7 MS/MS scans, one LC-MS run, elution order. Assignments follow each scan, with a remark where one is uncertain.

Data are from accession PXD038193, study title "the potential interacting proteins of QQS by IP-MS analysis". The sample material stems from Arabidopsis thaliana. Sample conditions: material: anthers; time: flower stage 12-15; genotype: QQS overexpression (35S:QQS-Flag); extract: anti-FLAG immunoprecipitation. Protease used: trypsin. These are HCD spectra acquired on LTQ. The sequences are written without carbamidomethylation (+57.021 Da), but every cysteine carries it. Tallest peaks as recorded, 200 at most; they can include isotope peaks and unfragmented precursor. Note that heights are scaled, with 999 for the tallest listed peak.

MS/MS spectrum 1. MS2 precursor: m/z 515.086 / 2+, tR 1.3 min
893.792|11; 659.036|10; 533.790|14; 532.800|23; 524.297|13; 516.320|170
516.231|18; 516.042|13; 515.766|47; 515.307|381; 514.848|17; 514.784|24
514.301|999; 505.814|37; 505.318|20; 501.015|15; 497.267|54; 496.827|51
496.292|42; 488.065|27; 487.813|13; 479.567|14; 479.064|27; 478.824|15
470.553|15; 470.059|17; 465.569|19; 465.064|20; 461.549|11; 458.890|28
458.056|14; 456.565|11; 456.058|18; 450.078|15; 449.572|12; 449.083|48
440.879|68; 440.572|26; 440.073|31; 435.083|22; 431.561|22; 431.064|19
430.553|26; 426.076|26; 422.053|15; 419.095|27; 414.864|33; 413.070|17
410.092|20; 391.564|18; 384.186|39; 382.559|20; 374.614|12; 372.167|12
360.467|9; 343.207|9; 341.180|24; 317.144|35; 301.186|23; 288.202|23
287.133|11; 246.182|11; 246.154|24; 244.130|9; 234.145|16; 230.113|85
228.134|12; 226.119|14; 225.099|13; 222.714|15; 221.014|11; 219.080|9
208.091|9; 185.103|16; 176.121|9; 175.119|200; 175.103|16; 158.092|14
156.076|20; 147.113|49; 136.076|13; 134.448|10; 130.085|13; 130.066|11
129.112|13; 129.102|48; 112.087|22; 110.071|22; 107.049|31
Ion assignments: no ion series assigned
Likeliest peptide: unassigned

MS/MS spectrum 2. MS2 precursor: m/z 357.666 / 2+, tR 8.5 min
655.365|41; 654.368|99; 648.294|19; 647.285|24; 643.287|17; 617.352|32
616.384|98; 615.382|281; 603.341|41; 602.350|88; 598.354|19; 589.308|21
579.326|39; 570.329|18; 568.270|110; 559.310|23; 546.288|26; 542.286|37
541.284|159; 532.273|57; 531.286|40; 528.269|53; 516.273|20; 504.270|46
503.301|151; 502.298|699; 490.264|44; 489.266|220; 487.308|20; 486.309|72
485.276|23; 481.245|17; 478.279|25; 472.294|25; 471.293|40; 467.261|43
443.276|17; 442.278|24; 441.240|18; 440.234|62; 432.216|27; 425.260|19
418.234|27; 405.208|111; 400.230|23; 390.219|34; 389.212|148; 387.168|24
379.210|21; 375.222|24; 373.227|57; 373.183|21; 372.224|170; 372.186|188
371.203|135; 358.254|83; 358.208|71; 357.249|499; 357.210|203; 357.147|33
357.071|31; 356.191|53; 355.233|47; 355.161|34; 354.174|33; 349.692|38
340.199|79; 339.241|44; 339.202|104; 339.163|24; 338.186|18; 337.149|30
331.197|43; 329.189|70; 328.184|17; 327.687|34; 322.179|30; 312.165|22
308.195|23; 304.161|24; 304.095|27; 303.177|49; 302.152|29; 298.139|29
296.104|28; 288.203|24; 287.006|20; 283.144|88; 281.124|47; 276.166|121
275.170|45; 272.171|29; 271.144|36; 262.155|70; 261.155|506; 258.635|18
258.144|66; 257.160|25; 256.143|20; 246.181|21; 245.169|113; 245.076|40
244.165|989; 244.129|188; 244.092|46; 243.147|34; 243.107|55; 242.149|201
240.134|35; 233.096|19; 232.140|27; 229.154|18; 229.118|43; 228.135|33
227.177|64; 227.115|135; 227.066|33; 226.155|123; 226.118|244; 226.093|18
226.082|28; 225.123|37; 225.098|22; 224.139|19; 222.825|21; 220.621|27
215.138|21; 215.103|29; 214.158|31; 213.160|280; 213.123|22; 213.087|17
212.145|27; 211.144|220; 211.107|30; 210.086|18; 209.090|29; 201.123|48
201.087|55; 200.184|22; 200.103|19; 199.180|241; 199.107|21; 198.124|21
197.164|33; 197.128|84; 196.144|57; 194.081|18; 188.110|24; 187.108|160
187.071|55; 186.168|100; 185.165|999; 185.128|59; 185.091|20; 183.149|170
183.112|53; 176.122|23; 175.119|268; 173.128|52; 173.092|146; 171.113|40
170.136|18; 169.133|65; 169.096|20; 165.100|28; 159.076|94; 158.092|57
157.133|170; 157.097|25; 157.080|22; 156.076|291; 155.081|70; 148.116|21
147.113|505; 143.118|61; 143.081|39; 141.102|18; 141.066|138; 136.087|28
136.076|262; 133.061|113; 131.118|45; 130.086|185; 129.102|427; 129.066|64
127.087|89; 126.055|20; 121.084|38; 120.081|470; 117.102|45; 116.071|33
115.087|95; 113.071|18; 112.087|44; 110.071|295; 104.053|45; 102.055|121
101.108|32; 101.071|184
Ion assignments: no ion series assigned
Likeliest peptide: unidentified

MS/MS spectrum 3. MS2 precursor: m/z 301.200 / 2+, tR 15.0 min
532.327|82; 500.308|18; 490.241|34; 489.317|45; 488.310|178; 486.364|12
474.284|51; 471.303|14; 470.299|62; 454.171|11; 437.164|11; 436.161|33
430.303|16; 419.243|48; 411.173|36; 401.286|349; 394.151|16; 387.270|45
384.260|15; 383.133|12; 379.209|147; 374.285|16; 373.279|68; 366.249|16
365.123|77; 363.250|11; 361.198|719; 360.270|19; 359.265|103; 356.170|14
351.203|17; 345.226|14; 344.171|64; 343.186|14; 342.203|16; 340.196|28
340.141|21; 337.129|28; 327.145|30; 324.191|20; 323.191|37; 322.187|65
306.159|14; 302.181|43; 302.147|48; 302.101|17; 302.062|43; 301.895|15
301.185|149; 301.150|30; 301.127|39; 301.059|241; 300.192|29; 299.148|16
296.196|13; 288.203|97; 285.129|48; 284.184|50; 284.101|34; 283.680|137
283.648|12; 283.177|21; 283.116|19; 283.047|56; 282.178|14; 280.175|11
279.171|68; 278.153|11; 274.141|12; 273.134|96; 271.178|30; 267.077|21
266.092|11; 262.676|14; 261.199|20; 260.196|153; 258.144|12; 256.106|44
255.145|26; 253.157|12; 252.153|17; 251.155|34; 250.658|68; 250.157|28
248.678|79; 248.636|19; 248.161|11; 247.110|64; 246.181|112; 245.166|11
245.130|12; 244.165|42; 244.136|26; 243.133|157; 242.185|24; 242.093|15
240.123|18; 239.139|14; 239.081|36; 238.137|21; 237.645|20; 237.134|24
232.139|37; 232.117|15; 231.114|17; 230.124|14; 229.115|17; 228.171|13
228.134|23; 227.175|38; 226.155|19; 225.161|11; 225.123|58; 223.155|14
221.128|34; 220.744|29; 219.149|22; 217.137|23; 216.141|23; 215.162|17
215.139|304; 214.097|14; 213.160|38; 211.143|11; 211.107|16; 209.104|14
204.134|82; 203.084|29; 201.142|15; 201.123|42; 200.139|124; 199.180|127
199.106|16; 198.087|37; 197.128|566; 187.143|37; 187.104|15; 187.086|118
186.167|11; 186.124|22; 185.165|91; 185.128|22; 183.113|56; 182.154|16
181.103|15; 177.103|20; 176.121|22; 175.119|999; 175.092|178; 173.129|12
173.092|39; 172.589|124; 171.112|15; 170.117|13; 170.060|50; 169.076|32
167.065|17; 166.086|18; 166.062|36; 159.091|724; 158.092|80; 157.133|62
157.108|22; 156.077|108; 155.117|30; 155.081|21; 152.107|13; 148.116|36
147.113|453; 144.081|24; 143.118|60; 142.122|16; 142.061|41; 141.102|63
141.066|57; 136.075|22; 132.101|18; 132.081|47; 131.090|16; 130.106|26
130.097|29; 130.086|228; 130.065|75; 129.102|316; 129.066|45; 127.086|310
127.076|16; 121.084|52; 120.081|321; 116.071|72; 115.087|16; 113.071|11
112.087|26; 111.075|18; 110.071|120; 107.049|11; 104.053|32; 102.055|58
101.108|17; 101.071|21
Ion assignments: no ion series assigned
Likeliest peptide: unassigned

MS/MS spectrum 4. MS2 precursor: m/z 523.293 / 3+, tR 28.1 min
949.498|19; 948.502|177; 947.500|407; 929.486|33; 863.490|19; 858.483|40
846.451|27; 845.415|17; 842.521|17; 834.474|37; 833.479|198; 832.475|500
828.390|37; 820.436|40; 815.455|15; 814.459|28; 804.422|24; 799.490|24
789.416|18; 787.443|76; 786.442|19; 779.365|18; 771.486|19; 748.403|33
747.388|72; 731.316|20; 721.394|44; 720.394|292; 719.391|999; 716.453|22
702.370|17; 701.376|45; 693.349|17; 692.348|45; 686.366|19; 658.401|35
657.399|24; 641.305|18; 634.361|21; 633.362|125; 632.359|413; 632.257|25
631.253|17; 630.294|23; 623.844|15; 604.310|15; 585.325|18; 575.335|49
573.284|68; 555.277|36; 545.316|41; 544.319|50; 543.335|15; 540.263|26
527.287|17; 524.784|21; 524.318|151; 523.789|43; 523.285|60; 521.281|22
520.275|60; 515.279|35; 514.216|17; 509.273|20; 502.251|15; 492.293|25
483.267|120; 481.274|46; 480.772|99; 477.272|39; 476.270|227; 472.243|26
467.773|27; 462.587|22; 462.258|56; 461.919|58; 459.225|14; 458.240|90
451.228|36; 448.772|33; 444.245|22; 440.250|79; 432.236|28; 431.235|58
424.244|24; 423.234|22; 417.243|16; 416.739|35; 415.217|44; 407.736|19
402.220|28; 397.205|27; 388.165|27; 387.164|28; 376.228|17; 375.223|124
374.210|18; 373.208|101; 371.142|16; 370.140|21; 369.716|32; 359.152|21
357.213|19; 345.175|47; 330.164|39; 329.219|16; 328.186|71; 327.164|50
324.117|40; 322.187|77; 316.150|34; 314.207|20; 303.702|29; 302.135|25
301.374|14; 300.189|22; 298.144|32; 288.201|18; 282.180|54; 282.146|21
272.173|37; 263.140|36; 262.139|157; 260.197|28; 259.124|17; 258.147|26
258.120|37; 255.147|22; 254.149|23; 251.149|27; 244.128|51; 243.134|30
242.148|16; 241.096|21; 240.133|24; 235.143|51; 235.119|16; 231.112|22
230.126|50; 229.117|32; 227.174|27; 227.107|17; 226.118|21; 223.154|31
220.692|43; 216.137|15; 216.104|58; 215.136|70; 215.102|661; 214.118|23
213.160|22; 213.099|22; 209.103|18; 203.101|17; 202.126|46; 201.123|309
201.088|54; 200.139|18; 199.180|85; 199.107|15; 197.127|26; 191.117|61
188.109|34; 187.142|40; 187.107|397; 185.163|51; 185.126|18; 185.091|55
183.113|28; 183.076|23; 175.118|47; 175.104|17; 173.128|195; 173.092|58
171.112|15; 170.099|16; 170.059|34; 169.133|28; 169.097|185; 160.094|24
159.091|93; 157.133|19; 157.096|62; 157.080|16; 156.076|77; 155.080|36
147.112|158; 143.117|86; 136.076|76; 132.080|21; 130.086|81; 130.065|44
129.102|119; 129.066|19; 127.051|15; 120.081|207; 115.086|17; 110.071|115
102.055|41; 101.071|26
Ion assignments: no ion series assigned
Likeliest peptide: unidentified
Seems to contain ions of: VDISGVTLDK (2+), giving y1 147.112, b2 215.102, y2 262.139, b3 328.186, y3 375.223, b4 415.217, b5 472.243, y4 476.270, y6 632.359, y7 719.391, y8 832.475, y9 947.500

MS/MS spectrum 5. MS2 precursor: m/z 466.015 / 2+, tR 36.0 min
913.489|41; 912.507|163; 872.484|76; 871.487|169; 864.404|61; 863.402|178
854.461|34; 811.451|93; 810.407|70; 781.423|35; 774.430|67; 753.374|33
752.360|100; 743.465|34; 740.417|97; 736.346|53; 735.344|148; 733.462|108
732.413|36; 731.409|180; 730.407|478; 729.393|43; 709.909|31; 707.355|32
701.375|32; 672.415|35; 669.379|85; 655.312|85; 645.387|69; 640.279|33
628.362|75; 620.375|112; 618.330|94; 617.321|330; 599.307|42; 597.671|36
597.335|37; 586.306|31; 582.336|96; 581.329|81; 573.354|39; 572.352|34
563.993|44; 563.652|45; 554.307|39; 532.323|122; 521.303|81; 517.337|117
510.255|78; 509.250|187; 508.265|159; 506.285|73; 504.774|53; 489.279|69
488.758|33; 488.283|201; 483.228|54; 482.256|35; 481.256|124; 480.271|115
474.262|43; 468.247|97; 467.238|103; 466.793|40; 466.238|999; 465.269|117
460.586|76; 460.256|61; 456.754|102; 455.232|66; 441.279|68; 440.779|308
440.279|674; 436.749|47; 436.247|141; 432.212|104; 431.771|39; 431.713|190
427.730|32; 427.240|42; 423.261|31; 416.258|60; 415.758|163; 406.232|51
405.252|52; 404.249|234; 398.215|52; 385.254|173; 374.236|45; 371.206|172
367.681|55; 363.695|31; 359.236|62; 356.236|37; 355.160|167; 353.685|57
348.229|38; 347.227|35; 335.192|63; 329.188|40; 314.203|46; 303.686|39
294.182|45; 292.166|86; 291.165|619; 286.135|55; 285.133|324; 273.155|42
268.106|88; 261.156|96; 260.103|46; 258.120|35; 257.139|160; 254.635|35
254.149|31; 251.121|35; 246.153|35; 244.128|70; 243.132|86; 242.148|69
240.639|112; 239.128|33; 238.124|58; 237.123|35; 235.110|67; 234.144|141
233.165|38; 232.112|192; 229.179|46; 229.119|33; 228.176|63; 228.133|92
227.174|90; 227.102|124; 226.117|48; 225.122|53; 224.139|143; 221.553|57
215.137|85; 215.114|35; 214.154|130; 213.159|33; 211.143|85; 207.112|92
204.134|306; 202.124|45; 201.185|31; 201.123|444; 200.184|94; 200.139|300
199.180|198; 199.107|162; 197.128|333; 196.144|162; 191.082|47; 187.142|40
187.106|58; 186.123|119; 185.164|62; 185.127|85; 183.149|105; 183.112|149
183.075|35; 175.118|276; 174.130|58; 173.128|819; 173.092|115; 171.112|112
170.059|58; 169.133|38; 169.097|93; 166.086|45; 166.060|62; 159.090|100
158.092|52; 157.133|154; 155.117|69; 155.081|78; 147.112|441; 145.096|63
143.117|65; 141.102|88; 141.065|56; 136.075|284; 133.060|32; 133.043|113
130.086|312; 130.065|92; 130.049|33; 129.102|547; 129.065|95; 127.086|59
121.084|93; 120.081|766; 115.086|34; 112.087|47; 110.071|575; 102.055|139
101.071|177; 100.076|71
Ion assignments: no ion series assigned
Likeliest peptide: no peptide assigned
Seems to contain ions of: QLFHPEQLISGK (3+), giving y1 147.112, y2 204.134, b2 242.148, y3 291.165, y4 404.249, y5 517.337, y7 774.430, y8 871.487

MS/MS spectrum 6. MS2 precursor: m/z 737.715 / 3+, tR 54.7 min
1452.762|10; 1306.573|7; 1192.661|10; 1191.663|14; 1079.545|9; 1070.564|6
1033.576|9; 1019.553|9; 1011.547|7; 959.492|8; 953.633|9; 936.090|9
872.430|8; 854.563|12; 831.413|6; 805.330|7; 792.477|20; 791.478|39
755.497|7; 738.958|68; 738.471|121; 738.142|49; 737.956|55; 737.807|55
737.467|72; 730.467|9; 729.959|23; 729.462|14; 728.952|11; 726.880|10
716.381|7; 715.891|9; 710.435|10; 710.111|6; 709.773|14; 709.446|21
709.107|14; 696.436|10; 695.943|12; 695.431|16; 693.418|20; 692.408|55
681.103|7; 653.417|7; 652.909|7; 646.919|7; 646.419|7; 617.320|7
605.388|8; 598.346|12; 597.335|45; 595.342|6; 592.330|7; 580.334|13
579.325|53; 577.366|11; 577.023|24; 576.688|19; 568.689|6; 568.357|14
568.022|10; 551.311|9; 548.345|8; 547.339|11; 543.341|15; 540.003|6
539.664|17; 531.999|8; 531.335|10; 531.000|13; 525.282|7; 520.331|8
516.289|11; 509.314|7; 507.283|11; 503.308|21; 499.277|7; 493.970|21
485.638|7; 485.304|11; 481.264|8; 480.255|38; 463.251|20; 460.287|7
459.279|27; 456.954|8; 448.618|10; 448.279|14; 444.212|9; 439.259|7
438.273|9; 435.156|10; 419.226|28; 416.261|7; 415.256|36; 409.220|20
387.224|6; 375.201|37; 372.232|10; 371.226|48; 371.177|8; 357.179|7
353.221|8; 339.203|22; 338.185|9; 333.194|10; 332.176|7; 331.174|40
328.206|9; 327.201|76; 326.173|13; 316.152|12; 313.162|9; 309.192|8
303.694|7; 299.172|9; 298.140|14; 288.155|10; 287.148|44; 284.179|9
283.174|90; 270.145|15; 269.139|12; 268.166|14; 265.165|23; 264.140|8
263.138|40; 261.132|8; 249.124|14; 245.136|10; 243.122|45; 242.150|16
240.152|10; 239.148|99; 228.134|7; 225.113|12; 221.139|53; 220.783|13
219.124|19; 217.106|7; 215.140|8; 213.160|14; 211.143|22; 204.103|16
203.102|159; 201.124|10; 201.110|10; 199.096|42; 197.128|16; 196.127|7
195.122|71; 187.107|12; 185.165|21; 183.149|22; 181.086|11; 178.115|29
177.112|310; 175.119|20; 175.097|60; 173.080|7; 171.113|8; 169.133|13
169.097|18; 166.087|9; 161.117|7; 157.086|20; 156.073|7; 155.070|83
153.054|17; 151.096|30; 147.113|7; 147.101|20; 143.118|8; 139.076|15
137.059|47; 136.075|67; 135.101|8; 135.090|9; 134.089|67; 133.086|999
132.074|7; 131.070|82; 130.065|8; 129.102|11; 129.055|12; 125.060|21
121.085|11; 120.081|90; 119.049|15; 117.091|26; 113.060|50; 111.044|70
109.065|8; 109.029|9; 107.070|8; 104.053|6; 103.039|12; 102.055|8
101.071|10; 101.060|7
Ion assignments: no ion series assigned
Likeliest peptide: no reliable match

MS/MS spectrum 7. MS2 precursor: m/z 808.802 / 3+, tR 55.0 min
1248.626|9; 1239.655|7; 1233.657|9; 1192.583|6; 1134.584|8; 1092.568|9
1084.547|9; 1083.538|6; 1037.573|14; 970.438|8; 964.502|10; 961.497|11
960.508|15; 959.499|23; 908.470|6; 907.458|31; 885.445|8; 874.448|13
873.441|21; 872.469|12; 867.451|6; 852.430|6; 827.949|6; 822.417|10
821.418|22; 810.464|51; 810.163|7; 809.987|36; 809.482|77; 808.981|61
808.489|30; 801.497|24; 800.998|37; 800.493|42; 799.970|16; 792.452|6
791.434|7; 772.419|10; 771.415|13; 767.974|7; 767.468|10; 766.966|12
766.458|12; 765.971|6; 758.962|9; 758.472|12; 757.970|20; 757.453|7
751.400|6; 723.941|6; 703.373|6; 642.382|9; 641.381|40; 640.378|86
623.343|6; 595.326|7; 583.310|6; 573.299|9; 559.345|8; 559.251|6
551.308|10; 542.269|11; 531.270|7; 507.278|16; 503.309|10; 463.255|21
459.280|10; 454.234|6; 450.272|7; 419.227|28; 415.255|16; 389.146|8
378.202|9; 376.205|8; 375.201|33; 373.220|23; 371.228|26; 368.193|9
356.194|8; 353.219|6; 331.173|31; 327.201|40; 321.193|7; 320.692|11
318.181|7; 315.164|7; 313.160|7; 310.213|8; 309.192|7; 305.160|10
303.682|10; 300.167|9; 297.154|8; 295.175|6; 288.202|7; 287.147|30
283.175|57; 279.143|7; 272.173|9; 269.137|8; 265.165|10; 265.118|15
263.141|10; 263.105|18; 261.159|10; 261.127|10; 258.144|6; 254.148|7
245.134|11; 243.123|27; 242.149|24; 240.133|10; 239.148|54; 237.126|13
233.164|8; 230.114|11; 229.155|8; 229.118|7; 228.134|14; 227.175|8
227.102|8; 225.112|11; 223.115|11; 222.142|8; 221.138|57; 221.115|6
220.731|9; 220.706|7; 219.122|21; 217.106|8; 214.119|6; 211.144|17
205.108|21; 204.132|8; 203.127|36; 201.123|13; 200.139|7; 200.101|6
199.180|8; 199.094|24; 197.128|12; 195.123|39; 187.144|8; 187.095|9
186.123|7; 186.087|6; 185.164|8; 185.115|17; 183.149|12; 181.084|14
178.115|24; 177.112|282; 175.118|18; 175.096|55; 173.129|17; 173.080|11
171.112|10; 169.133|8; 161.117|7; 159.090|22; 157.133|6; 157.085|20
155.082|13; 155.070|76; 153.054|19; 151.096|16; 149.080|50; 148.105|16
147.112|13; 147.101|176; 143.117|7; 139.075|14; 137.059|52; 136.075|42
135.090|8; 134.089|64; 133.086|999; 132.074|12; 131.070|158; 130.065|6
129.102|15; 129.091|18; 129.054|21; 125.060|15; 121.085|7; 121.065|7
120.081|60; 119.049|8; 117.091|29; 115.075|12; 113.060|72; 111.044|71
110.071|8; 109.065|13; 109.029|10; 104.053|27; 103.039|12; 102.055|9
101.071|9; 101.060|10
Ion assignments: no ion series assigned
Likeliest peptide: no reliable match